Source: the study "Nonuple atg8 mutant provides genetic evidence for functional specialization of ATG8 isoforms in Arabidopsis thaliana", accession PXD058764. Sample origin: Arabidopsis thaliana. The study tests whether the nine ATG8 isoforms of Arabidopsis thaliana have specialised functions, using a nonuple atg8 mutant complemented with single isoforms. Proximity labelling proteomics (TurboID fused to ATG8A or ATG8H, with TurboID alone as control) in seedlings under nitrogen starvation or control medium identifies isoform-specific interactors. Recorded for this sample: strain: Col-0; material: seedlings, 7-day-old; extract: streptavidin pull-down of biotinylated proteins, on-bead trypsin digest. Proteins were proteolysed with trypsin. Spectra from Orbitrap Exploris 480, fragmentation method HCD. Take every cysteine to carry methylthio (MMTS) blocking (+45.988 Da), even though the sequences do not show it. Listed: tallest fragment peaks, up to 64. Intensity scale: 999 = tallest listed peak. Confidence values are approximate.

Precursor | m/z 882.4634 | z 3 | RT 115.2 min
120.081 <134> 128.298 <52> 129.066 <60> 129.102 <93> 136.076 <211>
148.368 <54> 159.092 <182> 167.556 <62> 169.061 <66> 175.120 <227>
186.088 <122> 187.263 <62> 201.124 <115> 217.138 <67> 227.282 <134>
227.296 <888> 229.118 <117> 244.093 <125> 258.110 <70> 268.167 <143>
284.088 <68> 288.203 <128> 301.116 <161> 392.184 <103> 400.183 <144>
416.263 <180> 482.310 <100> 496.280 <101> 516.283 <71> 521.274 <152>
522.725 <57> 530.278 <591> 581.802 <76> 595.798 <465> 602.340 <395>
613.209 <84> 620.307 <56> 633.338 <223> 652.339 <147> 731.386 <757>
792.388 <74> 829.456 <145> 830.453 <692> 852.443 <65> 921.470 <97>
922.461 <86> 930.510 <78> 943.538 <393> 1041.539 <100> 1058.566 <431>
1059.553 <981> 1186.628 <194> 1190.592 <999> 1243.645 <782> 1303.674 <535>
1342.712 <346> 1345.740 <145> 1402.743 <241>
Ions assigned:
175.120,y1 +R
288.203,y2 +I
416.263,y3 +Q
602.340,y4 +W
731.386,y5 +E
830.453,y6 +V
943.538,y7 +L
1058.566,y8 +D
1186.628,y9 +Q
1243.645,y10 +G
1342.712,y11 +V
268.167,b2 +[+26.0157]-LQ
496.280,b4 +VE
633.338,b5 +H
829.456,b7 +PV
930.510,b8 +T
1059.553,b9 +E
530.278,b9++
1190.592,b10 +M
595.798,b10++
1303.674,b11 +I
652.339,b11++
1402.743,b12 +V
1041.539,b9-H2O
521.274,b9-H2O++
186.088,int GQ
201.124,int VT
229.118,int VE
244.093,int QD
301.116,int GQD
400.183,int VGQD
159.092,immonium W
Best candidate: [+26.0157]-LQVEHPVTEMIVGQDLVEWQIR
Certainty: 75%
Observed mass: 2644.368 Da